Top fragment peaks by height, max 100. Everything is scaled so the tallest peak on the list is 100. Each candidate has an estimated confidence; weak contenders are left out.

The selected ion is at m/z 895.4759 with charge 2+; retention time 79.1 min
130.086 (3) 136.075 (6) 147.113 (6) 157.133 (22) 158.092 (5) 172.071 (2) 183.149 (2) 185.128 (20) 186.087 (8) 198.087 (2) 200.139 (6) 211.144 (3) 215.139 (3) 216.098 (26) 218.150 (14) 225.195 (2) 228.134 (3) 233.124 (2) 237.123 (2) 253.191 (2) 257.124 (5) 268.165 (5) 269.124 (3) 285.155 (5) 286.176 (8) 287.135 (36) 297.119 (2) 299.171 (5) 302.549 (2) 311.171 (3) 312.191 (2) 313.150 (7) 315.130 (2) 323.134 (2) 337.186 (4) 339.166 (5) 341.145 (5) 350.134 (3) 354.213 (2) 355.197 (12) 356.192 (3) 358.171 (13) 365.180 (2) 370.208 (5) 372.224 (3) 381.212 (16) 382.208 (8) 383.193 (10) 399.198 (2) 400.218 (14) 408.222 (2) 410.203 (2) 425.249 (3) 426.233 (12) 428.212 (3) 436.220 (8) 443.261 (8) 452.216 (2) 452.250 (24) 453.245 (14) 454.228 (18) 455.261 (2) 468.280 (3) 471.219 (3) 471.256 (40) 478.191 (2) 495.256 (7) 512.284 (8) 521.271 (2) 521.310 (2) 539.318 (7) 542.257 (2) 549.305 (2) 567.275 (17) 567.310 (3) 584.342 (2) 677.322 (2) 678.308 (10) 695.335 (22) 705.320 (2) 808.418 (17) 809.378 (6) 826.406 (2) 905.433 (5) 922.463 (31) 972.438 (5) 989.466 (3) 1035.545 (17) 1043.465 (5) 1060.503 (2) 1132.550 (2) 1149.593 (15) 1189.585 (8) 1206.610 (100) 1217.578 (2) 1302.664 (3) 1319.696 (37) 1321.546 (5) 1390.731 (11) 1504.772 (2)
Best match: ALTNAIGNLNIQDAYAK, near certain, 99%
Modifications: none; Calculated mass: 1788.9370 Da; Mass error: +0.1 ppm; Bonds covered: 15 of 16; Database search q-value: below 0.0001; Protein match: Alpha-1,4 glucan phosphorylase (KK1_015613, A0A151SZD7); Residues: 100-116
Explained peaks: 130.086 (y1-NH3), 136.075 (immonium Y), 147.113 (y1), 157.133 (a2), 158.092 (internal NA-CO), 172.071 (internal GN), 185.128 (b2), 186.087 (internal NA), 198.087 (internal TN-H2O), 200.139 (y2-H2O), 215.139 (internal LT), 216.098 (internal TN), 218.150 (y2), 228.134 (internal NL), 268.165 (b3-H2O), 269.124 (internal TNA-H2O), 285.155 (internal IGN), 286.176 (b3), 287.135 (internal TNA), 299.171 (internal NAI), 315.130 (internal QDA), 350.134 (internal DAY), 356.192 (internal NIQ), 372.224 (a4), 381.212 (y3), 382.208 (b4-H2O), 383.193 (b4-NH3), 399.198 (internal GNLN), 400.218 (b4), 428.212 (internal IQDA), 443.261 (a5), 452.250 (y4), 453.245 (b5-H2O), 454.228 (b5-NH3), 455.261 (internal NLNI), 471.219 (internal NIQD), 471.256 (b5), 478.191 (internal QDAY), 567.275 (y5), 567.310 (b6-NH3), 584.342 (b6), 677.322 (y6-H2O), 678.308 (y6-NH3), 695.335 (y6), 808.418 (y7), 905.433 (y8-NH3), 922.463 (y8), 1035.545 (y9), 1149.593 (y10), 1189.585 (y11-NH3), 1206.610 (y11), 1302.664 (y12-NH3), 1319.696 (y12), 1390.731 (y13), 1504.772 (y14)

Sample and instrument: Sampled organism(s): Cajanus cajan. Sample details: material: leaf. Protein digestion was performed with trypsin. Data acquired on Q Exactive HF.